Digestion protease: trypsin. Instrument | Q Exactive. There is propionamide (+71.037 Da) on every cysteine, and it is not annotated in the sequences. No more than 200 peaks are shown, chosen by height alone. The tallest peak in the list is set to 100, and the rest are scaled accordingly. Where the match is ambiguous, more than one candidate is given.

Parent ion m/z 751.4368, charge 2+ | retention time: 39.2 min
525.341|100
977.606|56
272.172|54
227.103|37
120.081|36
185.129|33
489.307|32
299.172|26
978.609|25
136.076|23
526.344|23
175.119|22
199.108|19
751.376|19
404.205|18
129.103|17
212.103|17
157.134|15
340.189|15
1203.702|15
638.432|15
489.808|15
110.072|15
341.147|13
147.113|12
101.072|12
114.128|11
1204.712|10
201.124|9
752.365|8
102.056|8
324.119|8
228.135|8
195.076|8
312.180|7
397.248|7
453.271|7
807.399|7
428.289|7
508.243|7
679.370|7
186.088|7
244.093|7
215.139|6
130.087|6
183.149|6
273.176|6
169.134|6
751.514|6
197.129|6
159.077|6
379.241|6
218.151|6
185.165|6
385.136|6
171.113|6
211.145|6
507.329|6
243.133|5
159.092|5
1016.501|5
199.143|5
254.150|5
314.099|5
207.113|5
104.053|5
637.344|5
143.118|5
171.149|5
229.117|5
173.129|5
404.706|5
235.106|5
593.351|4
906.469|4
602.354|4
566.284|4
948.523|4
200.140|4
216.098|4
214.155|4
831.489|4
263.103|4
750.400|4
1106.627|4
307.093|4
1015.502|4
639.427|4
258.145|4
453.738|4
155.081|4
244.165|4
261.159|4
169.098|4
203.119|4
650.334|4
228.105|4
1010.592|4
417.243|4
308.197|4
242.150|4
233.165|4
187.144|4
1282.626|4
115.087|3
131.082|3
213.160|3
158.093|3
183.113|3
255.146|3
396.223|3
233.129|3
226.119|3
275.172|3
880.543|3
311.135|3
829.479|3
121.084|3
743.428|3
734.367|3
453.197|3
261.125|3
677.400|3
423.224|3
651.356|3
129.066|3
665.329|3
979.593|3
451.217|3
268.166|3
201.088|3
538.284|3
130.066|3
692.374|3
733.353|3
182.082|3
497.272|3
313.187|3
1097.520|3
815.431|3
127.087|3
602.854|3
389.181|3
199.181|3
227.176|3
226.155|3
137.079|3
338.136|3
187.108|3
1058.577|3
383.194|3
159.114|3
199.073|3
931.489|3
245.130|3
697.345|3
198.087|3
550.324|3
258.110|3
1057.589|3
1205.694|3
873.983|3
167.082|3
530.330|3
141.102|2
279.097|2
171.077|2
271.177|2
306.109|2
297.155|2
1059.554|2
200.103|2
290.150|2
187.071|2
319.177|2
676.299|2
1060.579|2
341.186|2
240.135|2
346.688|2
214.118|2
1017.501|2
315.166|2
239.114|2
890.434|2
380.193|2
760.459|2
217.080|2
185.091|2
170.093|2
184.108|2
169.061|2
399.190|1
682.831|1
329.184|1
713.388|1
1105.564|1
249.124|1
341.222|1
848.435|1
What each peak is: 147.113 is y1, 218.151 is y2, 428.289 is y4, 525.341 is y5, 638.432 is y6, 977.606 is y9, 489.307 is y9^2, 1203.702 is y11, 602.354 is y11^2, 185.129 is b2, 299.172 is b3, 396.223 is b4, 129.103 is y1-18, 130.087 is y1-17, 200.140 is y2-18, 201.124 is y2-17, 593.351 is y11-18^2, 508.243 is b5-17, 733.353 is b7-18, 157.134 is a2, 271.177 is a3, 308.197 is int LPP, 340.189 is int PEI, 341.147 is int NPE, 453.197 is int PEPE, 453.271 is int PEIL, 550.324 is int PEILP, 566.284 is int PEPEI, 679.370 is int PEPEIL, 102.056 is E immonium, 489.808 is y9^2 iso1, 526.344 is y5 iso1, 602.854 is y11^2 iso1, 978.609 is y9 iso1, 1204.712 is y11 iso1
Rank 1: LANPEPEILPPLAK
Estimated probability: 99%
PTMs: none; Chemical formula: C70H116N16O20; Mass error: +2.6 ppm; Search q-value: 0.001; Neutral mass: 1500.859 Da; Termini: one end was not made by the enzyme; Residues the ladder does not order: L1-A2, P6-I8, P11-L12